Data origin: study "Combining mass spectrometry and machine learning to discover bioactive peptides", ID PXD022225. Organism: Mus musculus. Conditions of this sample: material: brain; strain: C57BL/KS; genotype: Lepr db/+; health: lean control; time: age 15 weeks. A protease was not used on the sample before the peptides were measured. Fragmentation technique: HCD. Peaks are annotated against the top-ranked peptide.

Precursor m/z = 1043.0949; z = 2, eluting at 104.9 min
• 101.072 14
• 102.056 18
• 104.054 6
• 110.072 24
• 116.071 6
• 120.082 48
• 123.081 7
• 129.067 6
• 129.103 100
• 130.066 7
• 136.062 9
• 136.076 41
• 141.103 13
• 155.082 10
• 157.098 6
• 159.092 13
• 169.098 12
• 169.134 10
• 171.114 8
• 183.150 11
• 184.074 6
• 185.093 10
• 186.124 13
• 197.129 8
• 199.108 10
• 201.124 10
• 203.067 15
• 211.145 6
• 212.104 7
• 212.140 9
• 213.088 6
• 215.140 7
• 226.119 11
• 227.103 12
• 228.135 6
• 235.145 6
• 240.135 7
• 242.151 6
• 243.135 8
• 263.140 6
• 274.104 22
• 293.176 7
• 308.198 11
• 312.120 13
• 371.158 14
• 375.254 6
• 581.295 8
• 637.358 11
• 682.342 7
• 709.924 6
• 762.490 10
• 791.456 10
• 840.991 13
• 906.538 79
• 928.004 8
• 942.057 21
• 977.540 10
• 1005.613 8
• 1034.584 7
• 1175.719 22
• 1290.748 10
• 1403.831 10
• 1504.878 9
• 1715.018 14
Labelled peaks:
762.490 → y6
1005.613 → y8
1175.719 → y10
1290.748 → y11
1403.831 → y12
1504.878 → y13
1715.018 → y15
906.538 → y16²⁺
942.057 → y17²⁺
203.067 → b2
274.104 → b3
371.158 → b4
581.295 → b6
682.342 → b7
928.004 → b17²⁺
977.540 → b18²⁺
637.358 → y11-NH3²⁺
308.198 → int(PPL)
136.076 → imm. Y
Likeliest peptide: SDAPPLTLDGIKDRVLYVL, probability 99%
Mods: none | Molecular formula: C95H157N23O29 | Theoretical neutral mass: 2084.1518 Da | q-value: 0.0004 | Protein: Acyl carrier protein, mitochondrial (Ndufab1, Q9CR21) | Location: 69-87 | Species: Mus musculus | Order not fixed by the main ion series: S1-D2, P5-L6, G10-I11, K12-D13, R14-Y17